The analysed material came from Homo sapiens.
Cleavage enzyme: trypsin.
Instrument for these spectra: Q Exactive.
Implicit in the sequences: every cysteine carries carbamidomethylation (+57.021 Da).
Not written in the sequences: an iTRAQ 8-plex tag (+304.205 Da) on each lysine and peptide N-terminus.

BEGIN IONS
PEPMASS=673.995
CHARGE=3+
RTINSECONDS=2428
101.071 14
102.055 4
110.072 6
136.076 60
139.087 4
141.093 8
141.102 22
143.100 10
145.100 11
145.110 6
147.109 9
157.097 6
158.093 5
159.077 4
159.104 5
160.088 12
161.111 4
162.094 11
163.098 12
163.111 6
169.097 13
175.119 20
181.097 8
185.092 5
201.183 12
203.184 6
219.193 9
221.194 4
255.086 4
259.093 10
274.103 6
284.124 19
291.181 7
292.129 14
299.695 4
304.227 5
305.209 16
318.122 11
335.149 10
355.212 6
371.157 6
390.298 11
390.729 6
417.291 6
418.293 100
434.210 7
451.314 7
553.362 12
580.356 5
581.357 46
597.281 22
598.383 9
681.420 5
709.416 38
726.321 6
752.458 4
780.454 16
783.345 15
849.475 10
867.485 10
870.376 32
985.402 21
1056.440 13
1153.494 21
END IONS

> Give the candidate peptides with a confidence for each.
LYQASPADSGEYVCR
Conf.: secure, 99%

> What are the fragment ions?
imm(Q)	101.071
imm(E)	102.055
imm(Y)	136.076
int PA-CO	141.102
int SP-CO	157.097
y1-NH3	158.093
int AS	159.077
int PA	169.097
y1	175.119
int SP	185.092
int ADS	274.103
int PAD	284.124
int YQ	292.129
y2-NH3	318.122
y2	335.149
int SPAD	371.157
a1	390.298
b1	418.293
a2	553.362
b2	581.357
y4	597.281
a3	681.420
b3	709.416
y5	726.321
a4	752.458
b4	780.454
y6	783.345
b5-H2O	849.475
b5	867.485
y7	870.376
y8	985.402
y9	1056.440
y10	1153.494

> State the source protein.
Basement membrane-specific heparan sulfate proteoglycan core protein (HSPG2, P98160), residues 2394 to 2408.

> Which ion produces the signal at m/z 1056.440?
The peak at m/z 1056.440 is assigned to y9, which represents the last 9 residues (ADSGEYVCR), charge 1+.

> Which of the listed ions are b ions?
b1, b2, b3, b4 and b5.

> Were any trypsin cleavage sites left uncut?
Missed cleavages: none.